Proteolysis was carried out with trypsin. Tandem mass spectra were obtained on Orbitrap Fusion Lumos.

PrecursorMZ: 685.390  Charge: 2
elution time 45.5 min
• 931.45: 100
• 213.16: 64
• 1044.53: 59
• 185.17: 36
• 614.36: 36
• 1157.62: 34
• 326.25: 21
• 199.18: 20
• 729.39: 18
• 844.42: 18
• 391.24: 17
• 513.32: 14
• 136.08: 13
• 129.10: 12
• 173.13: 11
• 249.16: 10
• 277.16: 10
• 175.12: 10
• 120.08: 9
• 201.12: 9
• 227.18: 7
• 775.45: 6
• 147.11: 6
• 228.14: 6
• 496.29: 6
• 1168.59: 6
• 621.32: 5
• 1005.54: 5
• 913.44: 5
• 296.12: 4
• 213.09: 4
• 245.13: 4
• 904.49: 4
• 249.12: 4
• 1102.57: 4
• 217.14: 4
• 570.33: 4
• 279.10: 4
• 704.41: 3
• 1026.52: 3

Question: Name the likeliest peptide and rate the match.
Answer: LVIISN[+0.9840]N[+0.9840]TPQLR
Reliability: 0.99

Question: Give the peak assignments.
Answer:
- 175.12: y1
- 513.32: y4
- 614.36: y5
- 729.39: y6
- 844.42: y7
- 931.45: y8
- 1044.53: y9
- 1157.62: y10
- 213.16: b2
- 326.25: b3
- 496.29: y4-NH3
- 913.44: y8-H2O
- 1026.52: y9-H2O
- 185.17: a2
- 173.13: int(IS-CO)
- 199.18: int(II-CO)
- 201.12: int(IS)
- 227.18: int(II)

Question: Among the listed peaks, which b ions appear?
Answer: b2 and b3.

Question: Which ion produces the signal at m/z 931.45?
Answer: The peak at m/z 931.45 comes from y8, that is, the last 8 residues (SNNTPQLR), charge 1+.

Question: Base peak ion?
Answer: The peak at m/z 931.45 is y8: the last 8 residues (SNNTPQLR), charge 1+.

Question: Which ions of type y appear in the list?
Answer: y1, y4, y5, y6, y7, y8, y9 and y10.